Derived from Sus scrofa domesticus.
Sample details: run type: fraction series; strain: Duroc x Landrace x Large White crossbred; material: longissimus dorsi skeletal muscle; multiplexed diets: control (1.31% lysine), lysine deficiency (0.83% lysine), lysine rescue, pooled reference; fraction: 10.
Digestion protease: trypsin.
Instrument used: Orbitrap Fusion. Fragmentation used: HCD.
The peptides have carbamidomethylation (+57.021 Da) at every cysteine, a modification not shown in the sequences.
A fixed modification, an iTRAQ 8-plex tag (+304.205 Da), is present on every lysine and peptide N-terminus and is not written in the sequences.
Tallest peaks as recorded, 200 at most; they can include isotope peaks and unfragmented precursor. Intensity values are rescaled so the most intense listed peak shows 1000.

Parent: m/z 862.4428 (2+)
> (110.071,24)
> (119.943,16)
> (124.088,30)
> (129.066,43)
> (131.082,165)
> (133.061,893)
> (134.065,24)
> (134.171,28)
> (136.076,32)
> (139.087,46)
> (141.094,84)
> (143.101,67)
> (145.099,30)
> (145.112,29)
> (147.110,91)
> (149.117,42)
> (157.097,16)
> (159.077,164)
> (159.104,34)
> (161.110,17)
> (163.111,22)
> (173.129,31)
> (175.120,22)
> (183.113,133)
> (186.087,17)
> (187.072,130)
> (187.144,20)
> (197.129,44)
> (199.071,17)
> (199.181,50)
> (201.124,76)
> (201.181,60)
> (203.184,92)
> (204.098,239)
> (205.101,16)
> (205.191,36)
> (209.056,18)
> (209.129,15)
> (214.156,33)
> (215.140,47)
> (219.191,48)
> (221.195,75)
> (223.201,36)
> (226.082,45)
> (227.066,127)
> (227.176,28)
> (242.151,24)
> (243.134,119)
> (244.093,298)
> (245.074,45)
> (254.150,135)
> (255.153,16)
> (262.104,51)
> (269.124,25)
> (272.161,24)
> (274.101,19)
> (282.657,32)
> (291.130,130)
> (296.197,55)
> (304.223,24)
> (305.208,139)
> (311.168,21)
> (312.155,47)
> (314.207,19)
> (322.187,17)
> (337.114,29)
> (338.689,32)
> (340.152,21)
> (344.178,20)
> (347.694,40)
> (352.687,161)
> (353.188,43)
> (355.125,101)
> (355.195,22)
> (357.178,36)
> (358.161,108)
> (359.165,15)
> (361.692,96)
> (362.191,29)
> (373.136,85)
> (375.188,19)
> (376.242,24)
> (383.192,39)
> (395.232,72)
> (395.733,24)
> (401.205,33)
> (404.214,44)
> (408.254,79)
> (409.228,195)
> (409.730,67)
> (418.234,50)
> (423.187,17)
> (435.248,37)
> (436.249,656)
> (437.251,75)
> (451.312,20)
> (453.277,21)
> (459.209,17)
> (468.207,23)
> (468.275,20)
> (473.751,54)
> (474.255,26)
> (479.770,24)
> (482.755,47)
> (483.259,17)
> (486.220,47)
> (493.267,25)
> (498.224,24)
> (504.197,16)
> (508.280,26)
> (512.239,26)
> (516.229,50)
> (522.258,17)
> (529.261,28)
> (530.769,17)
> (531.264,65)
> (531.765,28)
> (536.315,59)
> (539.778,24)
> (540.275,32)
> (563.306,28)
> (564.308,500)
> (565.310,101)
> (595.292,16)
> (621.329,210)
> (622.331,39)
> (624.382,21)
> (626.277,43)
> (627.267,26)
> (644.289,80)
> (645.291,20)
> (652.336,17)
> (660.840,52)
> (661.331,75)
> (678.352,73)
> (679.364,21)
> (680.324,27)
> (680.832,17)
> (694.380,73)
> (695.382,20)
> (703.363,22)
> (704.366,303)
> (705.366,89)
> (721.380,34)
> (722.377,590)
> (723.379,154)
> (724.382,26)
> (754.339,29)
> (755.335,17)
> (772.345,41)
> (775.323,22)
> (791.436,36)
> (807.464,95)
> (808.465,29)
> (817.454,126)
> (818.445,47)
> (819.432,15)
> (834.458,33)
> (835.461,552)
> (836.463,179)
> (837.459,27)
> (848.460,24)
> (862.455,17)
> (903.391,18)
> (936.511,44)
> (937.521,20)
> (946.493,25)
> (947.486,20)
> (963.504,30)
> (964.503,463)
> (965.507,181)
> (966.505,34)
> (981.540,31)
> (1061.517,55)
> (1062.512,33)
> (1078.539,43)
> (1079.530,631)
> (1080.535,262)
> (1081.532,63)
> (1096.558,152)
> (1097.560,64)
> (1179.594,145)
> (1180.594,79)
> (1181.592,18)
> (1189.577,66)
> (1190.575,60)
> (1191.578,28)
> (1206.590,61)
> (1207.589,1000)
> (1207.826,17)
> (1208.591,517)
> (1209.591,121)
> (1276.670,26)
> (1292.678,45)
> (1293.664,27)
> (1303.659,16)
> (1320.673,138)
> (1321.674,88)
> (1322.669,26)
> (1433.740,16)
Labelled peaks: 133.061 = y1 | 204.098 = y2 | 291.130 = y3 | 404.214 = y4 | 436.249 = b1 | 564.308 = b2 | 621.329 = b3 | 722.377 = b4 | 835.461 = b5 | 964.503 = b6 | 1079.530 = b7 | 1207.589 = b8 | 1320.673 = b9 | 1433.740 = b10 | 186.087 = y2-H2O | 187.072 = y2-NH3 | 274.101 = y3-NH3 | 704.366 = b4-H2O | 817.454 = b5-H2O | 818.445 = b5-NH3 | 946.493 = b6-H2O | 1061.517 = b7-H2O | 1189.577 = b8-H2O | 1303.659 = b9-NH3 | 408.254 = a1 | 536.315 = a2 | 694.380 = a4 | 807.464 = a5 | 936.511 = a6 | 1179.594 = a8 | 1292.678 = a9 | 131.082 = internal-GT-CO | 159.077 = internal-GT | 173.129 = internal-IS-CO | 183.113 = internal-IS-H2O | 187.144 = internal-TL-CO | 197.129 = internal-TL-H2O | 199.181 = internal-II-CO | 201.124 = internal-IS | 214.156 = internal-QI-CO | 215.140 = internal-TL | 227.066 = internal-ED-H2O | 227.176 = internal-II | 242.151 = internal-QI | 243.134 = internal-LE | 244.093 = internal-DQ | 245.074 = internal-ED | 254.150 = internal-GTL-H2O | 272.161 = internal-GTL | 296.197 = internal-IIS-H2O | 314.207 = internal-IIS | 340.152 = internal-LED-H2O | 344.178 = internal-TLE | 355.125 = internal-EDQ-H2O | 357.178 = internal-DQI | 358.161 = internal-LED | 373.136 = internal-EDQ | 459.209 = internal-TLED | 486.220 = internal-LEDQ | 134.065 = y1 isotope | 205.101 = y2 isotope | 255.153 = internal-GTL-H2O isotope | 359.165 = internal-LED isotope | 437.251 = b1 isotope | 565.310 = b2 isotope | 622.331 = b3 isotope | 695.382 = a4 isotope | 705.366 = b4-H2O isotope | 723.379 = b4 isotope | 724.382 = b4 2nd isotope | 808.465 = a5 isotope | 836.463 = b5 isotope | 837.459 = b5 2nd isotope | 937.521 = a6 isotope | 965.507 = b6 isotope | 966.505 = b6 2nd isotope | 1062.512 = b7-H2O isotope | 1080.535 = b7 isotope | 1081.532 = b7 2nd isotope | 1180.594 = a8 isotope | 1181.592 = a8 2nd isotope | 1190.575 = b8-H2O isotope | 1191.578 = b8-H2O 2nd isotope | 1208.591 = b8 isotope | 1209.591 = b8 2nd isotope | 1321.674 = b9 isotope | 1322.669 = b9 2nd isotope
Best hit: MQGTLEDQIISAN
Estimated probability: 99%
Alternatives: n/a
Modifications: only the fixed ones; Monoisotopic mass: 1722.8765 Da; Precursor mass error: -3.2 ppm; Intensity explained: 73%; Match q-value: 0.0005; Specificity: one end was not made by the enzyme